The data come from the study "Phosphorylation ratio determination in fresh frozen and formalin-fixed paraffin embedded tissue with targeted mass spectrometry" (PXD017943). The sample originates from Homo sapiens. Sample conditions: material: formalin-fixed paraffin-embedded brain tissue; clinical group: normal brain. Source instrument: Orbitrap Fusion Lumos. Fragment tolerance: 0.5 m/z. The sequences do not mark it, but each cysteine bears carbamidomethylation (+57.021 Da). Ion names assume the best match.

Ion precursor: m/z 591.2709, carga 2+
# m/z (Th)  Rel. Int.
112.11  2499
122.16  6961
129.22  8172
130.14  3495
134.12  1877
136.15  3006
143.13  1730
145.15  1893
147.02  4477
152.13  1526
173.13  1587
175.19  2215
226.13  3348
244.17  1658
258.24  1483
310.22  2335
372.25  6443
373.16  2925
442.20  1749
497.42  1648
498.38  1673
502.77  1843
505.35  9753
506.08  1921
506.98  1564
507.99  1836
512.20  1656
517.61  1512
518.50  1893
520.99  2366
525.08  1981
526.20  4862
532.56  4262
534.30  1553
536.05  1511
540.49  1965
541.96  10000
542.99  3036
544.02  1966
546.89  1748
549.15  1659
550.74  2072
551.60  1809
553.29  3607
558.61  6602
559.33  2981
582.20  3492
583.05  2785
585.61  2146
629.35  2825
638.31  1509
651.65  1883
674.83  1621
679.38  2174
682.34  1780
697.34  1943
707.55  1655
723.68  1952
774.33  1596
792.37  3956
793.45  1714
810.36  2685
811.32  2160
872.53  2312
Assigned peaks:
147.02 → y1 +K
553.29 → y4 +QPT(+79.97)
810.36 → y6 +WA
372.25 → b3 +KNE
629.35 → b5 +WA
129.22 → y1-H2O
226.13 → b2-NH3
541.96 → precursor-H3PO4^2
582.20 → precursor-H2O^2
Putative IDs:
1. KNEWAQPT(+79.97)K, 55%
Precursor neutral mass: 1180.527 Da